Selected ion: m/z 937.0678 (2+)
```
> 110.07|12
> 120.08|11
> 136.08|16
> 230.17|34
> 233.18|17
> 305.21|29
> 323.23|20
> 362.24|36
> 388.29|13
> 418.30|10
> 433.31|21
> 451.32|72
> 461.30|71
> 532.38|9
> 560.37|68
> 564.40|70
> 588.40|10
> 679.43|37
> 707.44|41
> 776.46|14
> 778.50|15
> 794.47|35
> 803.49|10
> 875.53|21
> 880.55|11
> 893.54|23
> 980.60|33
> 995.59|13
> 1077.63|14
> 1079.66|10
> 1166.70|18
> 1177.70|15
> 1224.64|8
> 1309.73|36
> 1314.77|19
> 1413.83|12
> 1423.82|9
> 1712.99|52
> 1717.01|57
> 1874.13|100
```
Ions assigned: y1 +K[TMTpro] (451.32), y2 +L (564.40), y3 +D (679.43), y4 +V (778.50), y6 +TT (980.60), y7 +V (1079.66), y8 +S (1166.70), b1 +[TMTpro]-G (362.24), b2 +V (461.30), b3 +V (560.37), b4 +F (707.44), b5 +S (794.47), b6 +V (893.54), b10 (1309.73), b5-H2O (776.46), b6-H2O (875.53), b8-H2O (1077.63), a2 (433.31), a3 (532.38), F immonium (120.08), intact tag (305.21)
Assignment: [TMTpro]-GVVFSVTTVDLK[TMTpro] (prob. 0.99)
Modified residues: a TMTpro tag on the N-terminus and a TMTpro tag on K12; Molecular formula: C74[13C]14H147N15[15N]4O24; Mass error: -0.4 ppm; Matched intensity: 61%; Bonds covered: 10 of 11; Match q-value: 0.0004; Protein's organism: Python bivittatus; Observed mass: 1872.121 Da

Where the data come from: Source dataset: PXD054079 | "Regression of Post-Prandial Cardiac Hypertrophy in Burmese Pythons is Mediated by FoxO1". The biological material was derived from Python bivittatus. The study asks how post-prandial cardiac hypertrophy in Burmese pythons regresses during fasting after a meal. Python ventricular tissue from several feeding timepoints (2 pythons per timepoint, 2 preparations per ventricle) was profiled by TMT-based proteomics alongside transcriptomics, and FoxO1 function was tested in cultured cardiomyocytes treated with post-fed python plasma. Enzyme used for proteolysis: trypsin. The mass spectrometer used for acquisition was Q Exactive HF-X. Fragment m/z values are singly charged equivalents where a charge could be assigned, and as recorded otherwise.